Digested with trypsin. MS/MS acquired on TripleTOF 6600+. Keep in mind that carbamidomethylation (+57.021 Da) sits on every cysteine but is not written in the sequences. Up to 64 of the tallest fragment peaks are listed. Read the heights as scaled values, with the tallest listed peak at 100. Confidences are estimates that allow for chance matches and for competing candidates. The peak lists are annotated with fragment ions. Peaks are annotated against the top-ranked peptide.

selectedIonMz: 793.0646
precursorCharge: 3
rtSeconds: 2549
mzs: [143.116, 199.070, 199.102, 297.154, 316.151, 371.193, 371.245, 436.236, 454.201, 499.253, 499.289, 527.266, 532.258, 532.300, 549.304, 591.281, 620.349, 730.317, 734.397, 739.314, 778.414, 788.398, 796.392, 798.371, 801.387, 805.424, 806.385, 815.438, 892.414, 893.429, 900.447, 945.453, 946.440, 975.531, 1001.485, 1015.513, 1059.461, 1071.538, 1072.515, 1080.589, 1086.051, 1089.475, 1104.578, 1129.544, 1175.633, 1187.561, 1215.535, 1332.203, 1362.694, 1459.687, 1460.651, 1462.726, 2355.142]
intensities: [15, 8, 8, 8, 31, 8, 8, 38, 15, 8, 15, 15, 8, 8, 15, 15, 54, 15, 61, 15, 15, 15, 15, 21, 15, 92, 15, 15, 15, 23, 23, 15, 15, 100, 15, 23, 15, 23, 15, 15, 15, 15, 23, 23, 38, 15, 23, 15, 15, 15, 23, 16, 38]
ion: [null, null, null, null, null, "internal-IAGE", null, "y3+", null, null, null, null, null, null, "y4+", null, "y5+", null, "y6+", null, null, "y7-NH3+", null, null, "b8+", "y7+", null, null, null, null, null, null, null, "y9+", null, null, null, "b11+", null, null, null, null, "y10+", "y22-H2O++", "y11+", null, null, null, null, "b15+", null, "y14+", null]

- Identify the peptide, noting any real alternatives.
    TLTDIAGENVGMAEGIANAIFNR	99%

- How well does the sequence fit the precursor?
  m/z calculated: 793.0654. Resulting error: -1.0 ppm.

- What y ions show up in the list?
  y3, y4, y5, y6, y7, y9, y10, y11 and y14.